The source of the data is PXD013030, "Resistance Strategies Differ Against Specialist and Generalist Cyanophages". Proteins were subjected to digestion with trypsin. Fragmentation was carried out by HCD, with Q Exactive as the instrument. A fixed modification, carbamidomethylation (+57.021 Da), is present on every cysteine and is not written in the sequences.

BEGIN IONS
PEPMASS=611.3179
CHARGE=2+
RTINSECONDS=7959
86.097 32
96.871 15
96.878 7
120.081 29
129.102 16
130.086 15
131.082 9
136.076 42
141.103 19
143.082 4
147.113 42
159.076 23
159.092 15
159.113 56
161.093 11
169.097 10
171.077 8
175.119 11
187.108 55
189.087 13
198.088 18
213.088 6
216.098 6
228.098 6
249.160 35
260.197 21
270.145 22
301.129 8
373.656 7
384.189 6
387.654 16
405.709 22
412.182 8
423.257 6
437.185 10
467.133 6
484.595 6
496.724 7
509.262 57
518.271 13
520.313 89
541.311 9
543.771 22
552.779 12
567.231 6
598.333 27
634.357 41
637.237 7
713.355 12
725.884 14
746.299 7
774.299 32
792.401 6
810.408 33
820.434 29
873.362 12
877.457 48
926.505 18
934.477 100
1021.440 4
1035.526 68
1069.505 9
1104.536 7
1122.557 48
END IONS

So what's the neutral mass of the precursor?
That works out to 1220.621 Da: (m/z − 1.00728) × 2.

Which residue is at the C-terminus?
The residue is lysine (K).

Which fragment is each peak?
- immonium L/I, 86.097
- y1-H2O+, 129.102
- y1-NH3+, 130.086
- int TG-CO, 131.082
- immonium Y, 136.076
- y1+, 147.113
- int TG, 159.076
- immonium W, 159.092
- a2+, 159.113
- int ST-CO, 161.093
- b2-H2O+, 169.097
- int ST-H2O, 171.077
- b2+, 187.108
- int ST, 189.087
- int TGG-H2O, 198.088
- int TGG, 216.098
- y2+, 260.197
- b3-H2O+, 270.145
- int WN, 301.129
- b5-H2O+, 384.189
- y3+, 423.257
- y9-H2O++, 509.262
- y9++, 518.271
- y4+, 520.313
- y10-H2O++, 552.779
- y5+, 634.357
- y6+, 820.434
- y7+, 877.457
- y8+, 934.477
- y9+, 1035.526
- y10+, 1122.557

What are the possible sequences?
{"VSTGGWNPYLK": 0.99}